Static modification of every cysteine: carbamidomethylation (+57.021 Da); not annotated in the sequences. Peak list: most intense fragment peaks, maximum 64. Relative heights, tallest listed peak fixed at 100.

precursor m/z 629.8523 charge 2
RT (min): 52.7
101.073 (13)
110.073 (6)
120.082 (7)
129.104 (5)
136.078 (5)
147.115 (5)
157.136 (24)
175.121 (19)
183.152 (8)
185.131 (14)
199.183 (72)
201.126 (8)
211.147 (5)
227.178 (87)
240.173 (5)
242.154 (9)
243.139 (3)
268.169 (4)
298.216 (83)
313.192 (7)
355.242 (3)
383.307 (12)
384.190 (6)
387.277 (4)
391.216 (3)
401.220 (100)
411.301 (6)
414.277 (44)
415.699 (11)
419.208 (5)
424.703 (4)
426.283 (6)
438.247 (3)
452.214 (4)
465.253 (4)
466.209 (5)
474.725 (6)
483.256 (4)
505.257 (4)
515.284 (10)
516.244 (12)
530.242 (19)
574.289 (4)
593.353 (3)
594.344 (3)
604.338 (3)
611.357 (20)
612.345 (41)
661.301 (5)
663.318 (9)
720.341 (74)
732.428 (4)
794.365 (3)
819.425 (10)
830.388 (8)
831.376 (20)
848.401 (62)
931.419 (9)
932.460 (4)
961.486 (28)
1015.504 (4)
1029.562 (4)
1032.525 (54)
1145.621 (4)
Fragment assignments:
175.121	y1 +R
401.220	y3 +PE
516.244	y4 +D
663.318	y5 +F
720.341	y6 +G
848.401	y7 +Q
424.703	y7^2
961.486	y8 +I
1032.525	y9 +A
227.178	b2 +LL
298.216	b3 +A
411.301	b4 +I
384.190	y3-NH3
830.388	y7-H2O
831.376	y7-NH3
415.699	y7-H2O^2
1015.504	y9-NH3
199.183	a2
383.307	a4
157.136	int. LA-CO
185.131	int. LA
242.154	int. IQ
313.192	int. AIQ
101.073	immonium Q
120.082	immonium F
Ranking:
* LLAIQGFDPER (prob. 99%)
PTMs: none
Theoretical neutral mass: 1257.6717 Da
Precursor mass error: +14.5 ppm
Intensity explained: 72%
Bond coverage: 8 of 10
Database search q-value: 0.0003
Taxon: Carnobacterium maltaromaticum

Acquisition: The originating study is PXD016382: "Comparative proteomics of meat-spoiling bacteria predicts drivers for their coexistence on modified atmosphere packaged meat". Sample conditions: material: bacterial cells; medium: meat simulation medium; time: exponential growth phase. Protease for the digest: trypsin. Precursors were fragmented using HCD; instrument: Q Exactive HF-X.